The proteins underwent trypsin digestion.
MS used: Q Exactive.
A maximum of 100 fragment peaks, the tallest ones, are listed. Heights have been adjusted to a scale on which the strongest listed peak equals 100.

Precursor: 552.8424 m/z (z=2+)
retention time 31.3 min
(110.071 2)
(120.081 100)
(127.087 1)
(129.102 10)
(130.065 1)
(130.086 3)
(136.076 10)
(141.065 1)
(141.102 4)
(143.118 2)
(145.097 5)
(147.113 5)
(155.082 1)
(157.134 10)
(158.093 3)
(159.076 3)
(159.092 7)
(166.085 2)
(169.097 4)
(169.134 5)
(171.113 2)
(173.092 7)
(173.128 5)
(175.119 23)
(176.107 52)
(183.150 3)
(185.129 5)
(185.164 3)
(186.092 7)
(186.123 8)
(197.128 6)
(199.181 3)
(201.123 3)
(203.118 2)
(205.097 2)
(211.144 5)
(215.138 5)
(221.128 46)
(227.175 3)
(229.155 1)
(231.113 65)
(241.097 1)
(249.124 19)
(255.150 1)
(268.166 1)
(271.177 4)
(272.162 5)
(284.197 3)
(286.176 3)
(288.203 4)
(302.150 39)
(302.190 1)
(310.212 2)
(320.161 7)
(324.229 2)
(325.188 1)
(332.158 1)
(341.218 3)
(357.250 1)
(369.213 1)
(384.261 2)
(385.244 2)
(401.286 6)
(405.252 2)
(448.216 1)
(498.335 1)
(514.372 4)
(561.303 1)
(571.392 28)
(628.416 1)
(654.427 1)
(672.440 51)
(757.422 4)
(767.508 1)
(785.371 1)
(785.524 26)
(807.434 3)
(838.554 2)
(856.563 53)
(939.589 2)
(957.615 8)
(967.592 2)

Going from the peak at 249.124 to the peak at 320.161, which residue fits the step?
Gap 71.037: alanine (A), residue mass 71.037.

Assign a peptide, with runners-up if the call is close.
FTALTGLLIR - 99%

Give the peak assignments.
120.081 [imm(F)], 141.065 [internal TG-18], 143.118 [internal GL-28], 145.097 [internal TA-28], 155.082 [internal TA-18], 157.134 [internal AL-28], 158.093 [y1-17], 159.076 [internal TG], 171.113 [internal GL], 173.092 [internal TA], 175.119 [y1], 185.129 [internal AL], 197.128 [internal LT-18], 199.181 [internal LL-28], 215.138 [internal LT], 221.128 [a2], 227.175 [internal LL], 231.113 [b2-18], 249.124 [b2], 268.166 [internal TAL-18], 271.177 [y2-17], 272.162 [internal LTG], 284.197 [internal GLL], 286.176 [internal TAL], 288.203 [y2], 302.150 [b3-18], 320.161 [b3], 384.261 [y3-17], 385.244 [internal LTGL], 401.286 [y3], 514.372 [y4], 571.392 [y5], 654.427 [y6-18], 672.440 [y6], 767.508 [y7-18], 785.524 [y7], 838.554 [y8-18], 856.563 [y8], 957.615 [y9]

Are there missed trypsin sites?
Count: 0.